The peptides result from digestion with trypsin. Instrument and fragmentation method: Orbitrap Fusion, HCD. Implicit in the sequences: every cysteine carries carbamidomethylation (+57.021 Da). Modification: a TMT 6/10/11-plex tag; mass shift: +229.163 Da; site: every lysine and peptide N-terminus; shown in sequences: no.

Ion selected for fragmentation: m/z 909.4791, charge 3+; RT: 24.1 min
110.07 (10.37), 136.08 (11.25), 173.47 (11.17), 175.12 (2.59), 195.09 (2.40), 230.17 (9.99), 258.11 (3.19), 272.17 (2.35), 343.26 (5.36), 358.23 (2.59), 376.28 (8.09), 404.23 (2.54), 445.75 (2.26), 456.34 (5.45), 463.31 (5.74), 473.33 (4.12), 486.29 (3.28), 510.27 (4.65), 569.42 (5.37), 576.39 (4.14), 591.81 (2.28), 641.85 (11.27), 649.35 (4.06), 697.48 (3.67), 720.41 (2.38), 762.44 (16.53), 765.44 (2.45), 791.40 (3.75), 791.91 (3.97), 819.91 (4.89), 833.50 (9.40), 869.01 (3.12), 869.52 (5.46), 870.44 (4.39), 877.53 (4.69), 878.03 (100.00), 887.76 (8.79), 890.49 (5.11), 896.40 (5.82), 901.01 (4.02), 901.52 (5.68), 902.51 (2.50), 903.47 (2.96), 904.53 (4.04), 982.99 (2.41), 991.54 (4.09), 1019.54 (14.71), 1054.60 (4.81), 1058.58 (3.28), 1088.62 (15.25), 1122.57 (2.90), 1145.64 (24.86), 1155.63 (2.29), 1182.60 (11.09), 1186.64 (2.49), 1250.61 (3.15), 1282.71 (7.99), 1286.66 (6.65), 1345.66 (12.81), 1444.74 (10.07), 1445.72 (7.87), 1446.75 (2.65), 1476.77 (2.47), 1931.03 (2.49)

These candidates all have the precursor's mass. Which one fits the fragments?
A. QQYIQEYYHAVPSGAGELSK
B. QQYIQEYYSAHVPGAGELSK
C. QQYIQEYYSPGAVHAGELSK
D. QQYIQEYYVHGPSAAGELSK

The answer is D, QQYIQEYYVHGPSAAGELSK. Per candidate, the matched b and y ions number 14 for A, 15 for B, 13 for C and 20 for D.

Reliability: 99%
Interpreted peaks: y10 (1145.64), y9 (1088.62), b6 (1019.54), b8 (1345.66), y11^2+ (641.85), imm(Y) (136.08), b7 (1182.60), imm(H) (110.07), b9 (1444.74), whole tag (230.17), y6 (833.50), y1 (376.28), y11 (1282.71), y2 (463.31), b5 (890.49), b11^2+ (819.91), y3 (576.39), a6 (991.54), b3 (649.35), y7 (904.53), b10^2+ 13C (791.91), b10^2+ (791.40), b2 (486.29), internal QE (258.11), parent-H2O^3+ (903.47), b1 (358.23), b15^2+ (982.99), internal HG (195.09)